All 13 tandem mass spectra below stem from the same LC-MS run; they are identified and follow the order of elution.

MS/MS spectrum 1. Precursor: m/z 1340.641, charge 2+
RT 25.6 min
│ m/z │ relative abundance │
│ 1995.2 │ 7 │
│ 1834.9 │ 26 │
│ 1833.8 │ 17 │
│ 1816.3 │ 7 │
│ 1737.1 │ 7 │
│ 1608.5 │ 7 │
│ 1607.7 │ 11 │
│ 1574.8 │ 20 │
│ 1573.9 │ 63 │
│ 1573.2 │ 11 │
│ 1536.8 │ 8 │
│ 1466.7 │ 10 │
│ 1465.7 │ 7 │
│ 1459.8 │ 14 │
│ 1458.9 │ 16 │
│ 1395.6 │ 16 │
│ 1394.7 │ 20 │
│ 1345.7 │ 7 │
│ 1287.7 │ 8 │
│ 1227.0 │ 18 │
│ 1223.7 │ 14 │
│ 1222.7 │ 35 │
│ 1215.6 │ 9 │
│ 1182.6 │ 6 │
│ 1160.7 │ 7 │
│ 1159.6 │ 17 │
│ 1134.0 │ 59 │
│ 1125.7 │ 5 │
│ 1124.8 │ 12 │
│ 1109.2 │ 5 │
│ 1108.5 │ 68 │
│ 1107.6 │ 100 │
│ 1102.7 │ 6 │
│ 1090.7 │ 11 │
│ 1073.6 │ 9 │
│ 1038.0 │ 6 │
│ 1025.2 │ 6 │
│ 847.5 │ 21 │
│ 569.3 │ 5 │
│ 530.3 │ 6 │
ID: (ac)-ADADK(itraq8)PEAAAGDDGPQQQPAEPR
Certainty: firm
Other contenders: none
Peak assignments:
569.3	y5
847.5	b5
1073.6	b7
1090.7	y10-NH3
1107.6	y10
1108.5	y10 isotope
1124.8	y19-H2O++
1134.0	y19++
1215.6	b9
1222.7	y11
1223.7	y11 isotope
1227.0	y21++
1394.7	y13
1395.6	y13 isotope
1458.9	b12
1459.8	b12 isotope
1465.7	y14
1536.8	y15
1573.9	b13
1574.8	b13 isotope
1607.7	y16
1608.5	y16 isotope
1833.8	y18

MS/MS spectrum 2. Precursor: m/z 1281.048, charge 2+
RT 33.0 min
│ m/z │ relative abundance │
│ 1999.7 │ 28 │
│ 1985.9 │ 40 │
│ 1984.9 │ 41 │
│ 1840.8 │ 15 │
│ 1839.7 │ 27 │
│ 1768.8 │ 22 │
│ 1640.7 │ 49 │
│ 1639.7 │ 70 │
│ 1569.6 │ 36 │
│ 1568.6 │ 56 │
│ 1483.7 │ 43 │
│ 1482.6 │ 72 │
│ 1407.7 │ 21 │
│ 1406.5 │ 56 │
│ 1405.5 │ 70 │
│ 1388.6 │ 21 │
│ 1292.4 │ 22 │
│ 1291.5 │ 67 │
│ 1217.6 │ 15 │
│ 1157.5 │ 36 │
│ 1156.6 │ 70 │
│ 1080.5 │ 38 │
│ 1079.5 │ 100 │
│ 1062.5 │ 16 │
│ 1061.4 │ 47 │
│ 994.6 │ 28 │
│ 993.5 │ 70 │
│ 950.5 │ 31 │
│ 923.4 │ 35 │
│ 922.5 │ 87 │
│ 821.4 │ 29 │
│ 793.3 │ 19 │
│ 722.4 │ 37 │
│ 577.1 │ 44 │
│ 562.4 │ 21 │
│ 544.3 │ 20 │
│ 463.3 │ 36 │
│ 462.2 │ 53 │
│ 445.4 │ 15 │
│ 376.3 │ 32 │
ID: (itraq8)-ASVC(cam)AEAYNPDEEEDDAESR
Certainty: firm
Other contenders: none
Protein: cAMP-dependent protein kinase type II-beta regulatory subunit (Prkar2b, P12369)
Peak assignments:
376.3	b1
445.4	b2-H2O
462.2	y4
544.3	b3-H2O
562.4	b3
577.1	y5
722.4	b4
793.3	b5
821.4	y7
922.5	b6
923.4	b6 isotope
950.5	y8
993.5	b7
994.6	b7 isotope
1061.4	y9-H2O
1062.5	y9-H2O isotope
1079.5	y9
1080.5	y9 isotope
1156.6	b8
1157.5	b8 isotope
1291.5	y11
1292.4	y11 isotope
1388.6	y12-NH3
1405.5	y12
1406.5	y12 isotope
1482.6	b11
1483.7	b11 isotope
1568.6	y13
1569.6	y13 isotope
1639.7	y14
1640.7	y14 isotope
1768.8	y15
1839.7	y16
1840.8	y16 isotope
1984.9	b15
1985.9	b15 isotope
1999.7	y17

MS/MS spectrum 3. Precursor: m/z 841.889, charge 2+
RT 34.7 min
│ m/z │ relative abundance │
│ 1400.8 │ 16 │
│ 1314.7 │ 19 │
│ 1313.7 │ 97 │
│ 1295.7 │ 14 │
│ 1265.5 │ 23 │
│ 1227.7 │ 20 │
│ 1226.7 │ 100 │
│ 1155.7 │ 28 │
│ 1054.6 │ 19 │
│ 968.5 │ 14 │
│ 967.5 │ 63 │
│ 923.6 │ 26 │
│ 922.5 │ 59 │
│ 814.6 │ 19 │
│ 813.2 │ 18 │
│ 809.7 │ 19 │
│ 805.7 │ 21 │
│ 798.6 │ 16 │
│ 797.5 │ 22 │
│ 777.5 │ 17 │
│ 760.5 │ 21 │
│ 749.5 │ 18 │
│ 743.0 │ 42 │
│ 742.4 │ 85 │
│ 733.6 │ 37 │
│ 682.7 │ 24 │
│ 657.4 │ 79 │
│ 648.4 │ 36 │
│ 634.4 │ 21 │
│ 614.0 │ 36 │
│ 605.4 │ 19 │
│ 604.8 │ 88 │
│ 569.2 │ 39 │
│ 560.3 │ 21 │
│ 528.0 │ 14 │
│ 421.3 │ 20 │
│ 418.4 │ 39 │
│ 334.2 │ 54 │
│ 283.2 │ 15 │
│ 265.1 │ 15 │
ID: (itraq8)-LSEDAM(ox)STASSTY
Certainty: firm
Other contenders: none
Protein: Serine/threonine-protein phosphatase 4 regulatory subunit 1 (Ppp4r1, Q8VI02)
Peak assignments:
265.1	y2-H2O
283.2	y2
418.4	b1
634.4	b3
749.5	b4
967.5	b6
968.5	b6 isotope
1054.6	b7
1155.7	b8
1226.7	b9
1227.7	b9 isotope
1265.5	y12
1295.7	b10-H2O
1313.7	b10
1314.7	b10 isotope
1400.8	b11

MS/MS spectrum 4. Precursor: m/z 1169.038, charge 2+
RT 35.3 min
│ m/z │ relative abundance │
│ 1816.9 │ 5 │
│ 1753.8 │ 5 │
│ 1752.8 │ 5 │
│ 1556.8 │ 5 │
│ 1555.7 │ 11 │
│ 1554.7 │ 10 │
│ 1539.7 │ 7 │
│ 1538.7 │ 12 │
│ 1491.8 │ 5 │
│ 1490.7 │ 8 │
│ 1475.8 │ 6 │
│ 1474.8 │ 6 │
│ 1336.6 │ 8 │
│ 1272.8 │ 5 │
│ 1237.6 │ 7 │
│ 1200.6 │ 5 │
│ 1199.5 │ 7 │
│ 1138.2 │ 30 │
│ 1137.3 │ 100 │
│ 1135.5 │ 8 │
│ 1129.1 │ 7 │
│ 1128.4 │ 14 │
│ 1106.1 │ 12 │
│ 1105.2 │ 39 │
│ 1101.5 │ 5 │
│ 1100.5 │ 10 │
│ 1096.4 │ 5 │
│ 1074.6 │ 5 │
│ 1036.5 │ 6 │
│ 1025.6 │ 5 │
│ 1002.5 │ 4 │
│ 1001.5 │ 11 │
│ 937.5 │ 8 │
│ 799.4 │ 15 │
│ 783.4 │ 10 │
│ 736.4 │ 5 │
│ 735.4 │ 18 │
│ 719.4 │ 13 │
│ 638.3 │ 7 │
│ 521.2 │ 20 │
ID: (itraq8)-TDM(ox)DNQIVVSDYAQM(ox)DR
Certainty: good
Other contenders: none
Protein: T-complex protein 1 subunit delta (Cct4, Q7TPB1)
Peak assignments:
521.2	b2
783.4	b4
799.4	y6
1001.5	y8
1002.5	y8 isotope
1025.6	b6
1100.5	y9
1101.5	y9 isotope
1199.5	y10
1200.6	y10 isotope
1237.6	b8
1336.6	b9
1538.7	b11
1539.7	b11 isotope
1554.7	y13
1555.7	y13 isotope
1816.9	y15

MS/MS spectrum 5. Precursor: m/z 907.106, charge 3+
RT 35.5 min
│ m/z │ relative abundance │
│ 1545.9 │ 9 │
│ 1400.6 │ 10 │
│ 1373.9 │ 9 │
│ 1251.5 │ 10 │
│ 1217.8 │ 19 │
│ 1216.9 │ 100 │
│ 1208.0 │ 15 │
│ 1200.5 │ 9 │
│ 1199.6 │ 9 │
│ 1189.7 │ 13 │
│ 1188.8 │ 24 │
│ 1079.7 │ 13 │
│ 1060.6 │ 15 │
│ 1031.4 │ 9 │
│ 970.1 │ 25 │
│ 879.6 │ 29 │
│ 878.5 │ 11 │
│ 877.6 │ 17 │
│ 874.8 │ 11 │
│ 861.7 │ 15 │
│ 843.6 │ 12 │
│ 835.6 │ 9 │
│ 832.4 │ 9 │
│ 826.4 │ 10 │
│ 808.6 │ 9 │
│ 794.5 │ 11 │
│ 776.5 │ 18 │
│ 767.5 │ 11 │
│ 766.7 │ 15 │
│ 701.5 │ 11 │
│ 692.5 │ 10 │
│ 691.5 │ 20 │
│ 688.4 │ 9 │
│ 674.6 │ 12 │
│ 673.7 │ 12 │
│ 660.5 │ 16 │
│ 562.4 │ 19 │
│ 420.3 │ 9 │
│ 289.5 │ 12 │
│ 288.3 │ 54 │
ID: (ac)-SK(itraq8)PEDLGDANGDADRGDLSGDLR
Certainty: good
Other contenders: none
Protein: Acyl-coenzyme A thioesterase 8 (Acot8, Q8VHK0)
Peak assignments:
288.3	y2
562.4	b2
660.5	y6
673.7	y13++
766.7	y15++
832.4	y8
1031.4	y20++
1079.7	y21++
1188.8	b8
1189.7	b8 isotope
1216.9	b21++
1373.9	b10
1545.9	b12

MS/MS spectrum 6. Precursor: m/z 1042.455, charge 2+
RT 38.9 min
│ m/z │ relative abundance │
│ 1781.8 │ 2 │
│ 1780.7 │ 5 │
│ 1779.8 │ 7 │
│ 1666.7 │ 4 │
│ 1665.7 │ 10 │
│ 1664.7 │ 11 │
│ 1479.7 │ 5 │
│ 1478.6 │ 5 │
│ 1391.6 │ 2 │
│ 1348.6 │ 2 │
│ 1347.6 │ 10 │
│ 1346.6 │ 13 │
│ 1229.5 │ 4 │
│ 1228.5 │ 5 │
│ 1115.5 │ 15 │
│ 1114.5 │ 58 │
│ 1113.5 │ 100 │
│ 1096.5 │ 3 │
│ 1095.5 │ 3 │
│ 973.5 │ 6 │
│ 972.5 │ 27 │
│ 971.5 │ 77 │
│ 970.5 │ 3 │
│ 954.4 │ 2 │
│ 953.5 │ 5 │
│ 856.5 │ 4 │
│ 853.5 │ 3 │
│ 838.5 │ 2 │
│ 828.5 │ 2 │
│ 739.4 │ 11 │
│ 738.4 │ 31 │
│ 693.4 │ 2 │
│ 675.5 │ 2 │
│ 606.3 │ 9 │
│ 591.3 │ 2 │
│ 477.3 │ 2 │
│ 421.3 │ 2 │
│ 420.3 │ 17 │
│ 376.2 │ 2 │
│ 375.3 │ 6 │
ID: (itraq8)-DGESYDPYDFSEAER
Certainty: firm
Other contenders: none
Peak assignments:
375.3	y3
376.2	y3 isotope
420.3	b1
421.3	b1 isotope
477.3	b2
591.3	y5
606.3	b3
675.5	b4-H2O
693.4	b4
738.4	y6
739.4	y6 isotope
828.5	a5
838.5	b5-H2O
853.5	y7
856.5	b5
953.5	b6-H2O
971.5	b6
972.5	b6 isotope
1095.5	y9-H2O
1113.5	y9
1114.5	y9 isotope
1228.5	y10
1229.5	y10 isotope
1346.6	b9
1347.6	b9 isotope
1391.6	y11
1478.6	y12
1479.7	y12 isotope
1664.7	y14
1665.7	y14 isotope

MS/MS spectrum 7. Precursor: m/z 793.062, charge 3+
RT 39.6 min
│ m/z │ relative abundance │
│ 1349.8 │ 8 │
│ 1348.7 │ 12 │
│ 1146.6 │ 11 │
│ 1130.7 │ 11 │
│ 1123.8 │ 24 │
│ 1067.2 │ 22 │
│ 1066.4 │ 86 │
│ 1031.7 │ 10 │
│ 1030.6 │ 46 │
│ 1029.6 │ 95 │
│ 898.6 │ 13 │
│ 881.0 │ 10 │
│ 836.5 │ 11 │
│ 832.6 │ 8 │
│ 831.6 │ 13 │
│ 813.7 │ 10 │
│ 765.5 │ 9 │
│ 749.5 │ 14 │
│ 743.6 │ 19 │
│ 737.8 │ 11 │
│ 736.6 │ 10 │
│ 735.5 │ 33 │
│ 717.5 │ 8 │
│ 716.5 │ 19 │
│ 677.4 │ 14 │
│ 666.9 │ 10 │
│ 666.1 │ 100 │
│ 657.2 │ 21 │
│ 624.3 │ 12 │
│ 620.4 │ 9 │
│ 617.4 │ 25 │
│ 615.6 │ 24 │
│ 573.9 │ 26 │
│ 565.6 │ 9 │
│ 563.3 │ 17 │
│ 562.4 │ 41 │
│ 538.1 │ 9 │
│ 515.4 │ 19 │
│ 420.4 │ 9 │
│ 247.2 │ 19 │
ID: (itraq8)-SVEDPDQATTPTDVRDVDL
Certainty: firm
Other contenders: none
Protein: G1/S-specific cyclin-D2 (Ccnd2, Q04827)
Peak assignments:
247.2	y2
515.4	y9++
573.9	b8++
615.6	b9-H2O++
617.4	y5
620.4	b3
624.3	b9++
666.1	b10-H2O++
716.5	y6
717.5	y6 isotope
735.5	b4
736.6	b4 isotope
831.6	b13++ or y7
881.0	b14++
1029.6	y9
1030.6	y9 isotope
1066.4	b17++
1123.8	b18++
1130.7	y10
1146.6	b8
1348.7	b10
1349.8	b10 isotope

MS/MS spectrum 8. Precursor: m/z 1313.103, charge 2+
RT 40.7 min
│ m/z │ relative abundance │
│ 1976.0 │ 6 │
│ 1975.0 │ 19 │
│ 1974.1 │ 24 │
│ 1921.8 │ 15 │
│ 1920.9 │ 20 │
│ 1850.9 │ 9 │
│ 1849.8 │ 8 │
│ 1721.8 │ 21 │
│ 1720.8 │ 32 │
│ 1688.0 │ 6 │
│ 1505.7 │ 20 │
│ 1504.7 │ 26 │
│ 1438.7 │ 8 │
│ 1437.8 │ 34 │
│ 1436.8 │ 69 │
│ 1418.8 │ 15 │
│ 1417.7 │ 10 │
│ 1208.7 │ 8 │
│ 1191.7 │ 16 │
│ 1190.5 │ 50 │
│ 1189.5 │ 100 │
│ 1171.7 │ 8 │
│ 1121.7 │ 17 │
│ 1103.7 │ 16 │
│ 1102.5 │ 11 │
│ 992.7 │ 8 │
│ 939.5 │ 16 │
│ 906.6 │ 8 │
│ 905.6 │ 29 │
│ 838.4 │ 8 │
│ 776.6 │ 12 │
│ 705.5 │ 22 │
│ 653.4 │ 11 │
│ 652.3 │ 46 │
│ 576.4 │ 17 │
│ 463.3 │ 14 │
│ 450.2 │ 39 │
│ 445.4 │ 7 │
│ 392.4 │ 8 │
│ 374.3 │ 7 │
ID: (itraq8)-SALEAESESLDSYTADSDSTSR
Certainty: firm
Other contenders: none
Protein: Synaptotagmin-like protein 4 (Sytl4, Q8VHQ7)
Peak assignments:
392.4	b1
445.4	b2-H2O
450.2	y4
463.3	b2
576.4	b3
652.3	y6
653.4	y6 isotope
705.5	b4
776.6	b5
838.4	y8
905.6	b6
906.6	b6 isotope
939.5	y9
992.7	b7
1102.5	y10
1103.7	b8-H2O
1121.7	b8
1171.7	y11-H2O
1189.5	y11
1190.5	y11 isotope
1208.7	b9
1417.7	y13
1418.8	b11-H2O
1436.8	b11
1437.8	b11 isotope
1504.7	y14
1720.8	y16
1721.8	y16 isotope
1849.8	y17
1850.9	y17 isotope
1920.9	y18
1921.8	y18 isotope
1974.1	b16
1975.0	b16 isotope

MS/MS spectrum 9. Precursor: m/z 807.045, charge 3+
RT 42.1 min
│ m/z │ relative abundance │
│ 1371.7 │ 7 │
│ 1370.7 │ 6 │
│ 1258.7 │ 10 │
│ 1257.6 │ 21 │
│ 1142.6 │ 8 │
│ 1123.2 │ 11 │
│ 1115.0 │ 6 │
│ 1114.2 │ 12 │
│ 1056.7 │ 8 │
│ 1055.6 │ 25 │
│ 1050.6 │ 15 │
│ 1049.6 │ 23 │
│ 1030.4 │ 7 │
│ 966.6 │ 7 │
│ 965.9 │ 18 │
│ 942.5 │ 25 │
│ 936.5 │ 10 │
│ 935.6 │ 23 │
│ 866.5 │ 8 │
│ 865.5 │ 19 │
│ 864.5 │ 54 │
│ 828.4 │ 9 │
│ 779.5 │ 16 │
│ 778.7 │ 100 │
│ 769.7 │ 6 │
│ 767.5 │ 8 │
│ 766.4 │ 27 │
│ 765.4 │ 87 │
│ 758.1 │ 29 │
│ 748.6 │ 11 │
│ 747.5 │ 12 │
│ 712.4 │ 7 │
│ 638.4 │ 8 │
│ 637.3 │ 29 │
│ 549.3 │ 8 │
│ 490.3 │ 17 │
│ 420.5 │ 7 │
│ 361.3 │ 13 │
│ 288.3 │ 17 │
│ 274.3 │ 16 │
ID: (itraq8)-DEYDDLSDLNAVQM(ox)ESVR
Certainty: firm
Other contenders: none
Protein: Membrane-associated progesterone receptor component 2 (Pgrmc2, Q5XIU9)
Peak assignments:
274.3	y2
361.3	y3
420.5	b1
490.3	y4
549.3	b2
637.3	y5
638.4	y5 isotope
712.4	b3
747.5	y6-H2O
765.4	y6
766.4	y6 isotope
778.7	b11++
864.5	y7
865.5	y7 isotope
935.6	y8
936.5	y8 isotope
942.5	b5
965.9	b14++
1030.4	b15++
1049.6	y9
1050.6	y9 isotope
1055.6	b6
1056.7	b6 isotope
1114.2	b17-H2O++
1123.2	b17++
1142.6	b7
1257.6	b8
1258.7	b8 isotope
1370.7	b9

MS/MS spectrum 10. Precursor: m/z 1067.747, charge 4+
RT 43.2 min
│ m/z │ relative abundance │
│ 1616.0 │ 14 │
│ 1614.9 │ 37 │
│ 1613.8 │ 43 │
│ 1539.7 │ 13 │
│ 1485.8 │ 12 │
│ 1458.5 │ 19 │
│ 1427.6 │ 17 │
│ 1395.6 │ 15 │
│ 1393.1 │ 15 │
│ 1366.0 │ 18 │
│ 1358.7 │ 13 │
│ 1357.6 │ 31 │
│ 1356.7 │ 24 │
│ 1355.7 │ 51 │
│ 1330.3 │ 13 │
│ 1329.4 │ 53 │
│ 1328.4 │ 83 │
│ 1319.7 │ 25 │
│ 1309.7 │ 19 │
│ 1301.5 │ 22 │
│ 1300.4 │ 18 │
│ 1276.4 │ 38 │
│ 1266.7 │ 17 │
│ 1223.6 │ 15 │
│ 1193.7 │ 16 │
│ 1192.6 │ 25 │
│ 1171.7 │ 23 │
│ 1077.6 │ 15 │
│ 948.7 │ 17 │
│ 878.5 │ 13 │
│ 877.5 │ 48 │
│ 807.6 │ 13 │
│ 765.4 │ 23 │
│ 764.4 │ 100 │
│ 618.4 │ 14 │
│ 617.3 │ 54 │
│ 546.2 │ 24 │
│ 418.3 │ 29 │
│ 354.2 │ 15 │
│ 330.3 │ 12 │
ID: (ac)-AAEEPQQQK(itraq8)QEPLGSDSEGVNC(cam)LAYDEAIM(ox)AQQDR
Certainty: good
Other contenders: none
Protein: Ubiquitin thioesterase OTUB1 (Otub1, B2RYG6)
Peak assignments:
418.3	y3
546.2	y4
617.3	y5
618.4	y5 isotope
764.4	y6
765.4	y6 isotope
807.6	b11++
877.5	y7
878.5	y7 isotope
948.7	y8
1077.6	y9
1192.6	y10
1193.7	y10 isotope
1276.4	b21-H2O++ or y31+++
1328.4	y24++
1355.7	y11
1393.1	y25++
1539.7	y13
1613.8	b11
1614.9	b11 isotope

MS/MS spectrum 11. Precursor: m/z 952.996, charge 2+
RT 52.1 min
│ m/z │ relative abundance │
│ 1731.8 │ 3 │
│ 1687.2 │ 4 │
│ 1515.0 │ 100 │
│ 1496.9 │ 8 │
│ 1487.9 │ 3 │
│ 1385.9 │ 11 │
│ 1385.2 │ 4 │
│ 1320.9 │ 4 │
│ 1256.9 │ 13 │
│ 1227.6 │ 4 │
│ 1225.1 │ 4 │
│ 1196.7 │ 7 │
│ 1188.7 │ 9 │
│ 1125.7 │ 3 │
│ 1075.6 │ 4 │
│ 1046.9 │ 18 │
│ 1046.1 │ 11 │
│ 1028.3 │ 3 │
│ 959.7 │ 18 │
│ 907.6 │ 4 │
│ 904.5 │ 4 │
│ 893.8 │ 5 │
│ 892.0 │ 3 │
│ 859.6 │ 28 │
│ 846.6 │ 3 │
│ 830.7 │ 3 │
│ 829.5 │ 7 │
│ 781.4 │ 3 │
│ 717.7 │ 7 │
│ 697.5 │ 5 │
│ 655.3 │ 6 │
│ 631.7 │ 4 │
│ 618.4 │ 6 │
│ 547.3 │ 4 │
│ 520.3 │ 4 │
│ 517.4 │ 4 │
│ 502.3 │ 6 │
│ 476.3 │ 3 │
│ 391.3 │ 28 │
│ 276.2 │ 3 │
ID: (itraq8)-LVEALESPLEEPQM(ox)
Certainty: firm
Other contenders: none
Protein: Chromosome alignment-maintaining phosphoprotein 1 (Champ1, A6IWF8)
Peak assignments:
276.2	y2-H2O
391.3	y3
502.3	y4-H2O
517.4	b2
520.3	y4
717.7	b4
830.7	b5
859.6	y7
959.7	b6
1046.9	b7
1075.6	y9
1125.7	b8-H2O
1188.7	y10
1256.9	b9
1385.9	b10
1487.9	y13
1496.9	b11-H2O
1515.0	b11

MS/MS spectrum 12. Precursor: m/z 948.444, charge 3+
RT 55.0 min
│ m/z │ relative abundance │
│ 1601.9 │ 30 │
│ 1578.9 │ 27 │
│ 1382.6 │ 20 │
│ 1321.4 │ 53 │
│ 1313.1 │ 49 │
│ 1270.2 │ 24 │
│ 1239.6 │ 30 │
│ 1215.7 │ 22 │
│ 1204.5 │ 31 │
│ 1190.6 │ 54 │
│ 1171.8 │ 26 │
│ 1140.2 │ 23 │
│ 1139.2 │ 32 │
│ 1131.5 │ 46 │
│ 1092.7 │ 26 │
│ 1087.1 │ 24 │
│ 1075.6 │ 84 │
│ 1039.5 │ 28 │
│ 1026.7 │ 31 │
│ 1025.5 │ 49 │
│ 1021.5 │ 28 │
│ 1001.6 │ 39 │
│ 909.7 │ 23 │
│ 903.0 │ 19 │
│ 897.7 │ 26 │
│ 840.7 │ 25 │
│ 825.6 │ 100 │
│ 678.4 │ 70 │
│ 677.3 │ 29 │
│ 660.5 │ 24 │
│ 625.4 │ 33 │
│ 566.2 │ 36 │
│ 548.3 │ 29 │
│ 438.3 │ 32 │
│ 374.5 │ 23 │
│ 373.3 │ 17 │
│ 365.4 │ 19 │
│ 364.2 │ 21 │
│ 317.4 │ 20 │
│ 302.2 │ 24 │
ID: (ac)-C(cam)DFTEDQTAEFK(itraq8)EAFQLFDR
Certainty: good
Other contenders: none
Peak assignments:
548.3	b4-H2O
566.2	b4
660.5	y5-H2O
677.3	b5-H2O
678.4	y5
825.6	y6
903.0	y12++
1021.5	b8-H2O
1025.5	y8
1026.7	y8 isotope
1039.5	b8
1190.6	y17++
1204.5	b17++
1239.6	b10
1321.4	y19++

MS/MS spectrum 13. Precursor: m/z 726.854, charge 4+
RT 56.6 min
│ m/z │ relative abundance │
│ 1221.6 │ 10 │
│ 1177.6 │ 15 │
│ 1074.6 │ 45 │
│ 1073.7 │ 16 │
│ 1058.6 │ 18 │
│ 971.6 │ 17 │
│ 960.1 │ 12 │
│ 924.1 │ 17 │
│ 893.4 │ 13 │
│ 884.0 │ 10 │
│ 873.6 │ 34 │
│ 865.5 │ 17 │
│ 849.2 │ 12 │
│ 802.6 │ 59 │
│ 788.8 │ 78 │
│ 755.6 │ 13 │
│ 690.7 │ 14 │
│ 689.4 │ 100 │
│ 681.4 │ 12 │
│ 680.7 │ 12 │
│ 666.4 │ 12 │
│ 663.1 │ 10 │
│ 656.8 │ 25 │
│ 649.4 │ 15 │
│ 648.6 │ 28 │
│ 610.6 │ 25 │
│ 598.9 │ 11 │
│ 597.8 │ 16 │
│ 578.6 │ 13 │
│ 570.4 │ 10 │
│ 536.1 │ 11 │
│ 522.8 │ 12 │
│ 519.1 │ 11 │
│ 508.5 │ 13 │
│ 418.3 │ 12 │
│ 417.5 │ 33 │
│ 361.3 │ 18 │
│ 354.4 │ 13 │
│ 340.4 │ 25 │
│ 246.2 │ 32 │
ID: (itraq8)-IYDDDFFQNLDGVANALDNVDAR
Certainty: good
Other contenders: none
Protein: Ubiquitin-like modifier-activating enzyme 1 (Uba1, Q5U300)
Peak assignments:
246.2	y2
361.3	y3
570.4	y11-H2O++
689.4	y6
788.8	b10++
802.6	y7
865.5	b12-H2O++
873.6	y8
924.1	b13++
1058.6	y10
1073.7	b6

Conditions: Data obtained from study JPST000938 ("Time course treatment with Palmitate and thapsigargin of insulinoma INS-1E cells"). The sample was taken from Rattus rattus. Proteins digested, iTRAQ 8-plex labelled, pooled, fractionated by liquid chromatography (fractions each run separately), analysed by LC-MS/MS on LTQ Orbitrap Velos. The sample: material: INS-1E insulinoma cells; strain: INS-1E. Digestion of the proteins employed trypsin. Measured on LTQ Orbitrap Velos (CID). Expect fragment mass errors of up to 0.5 m/z.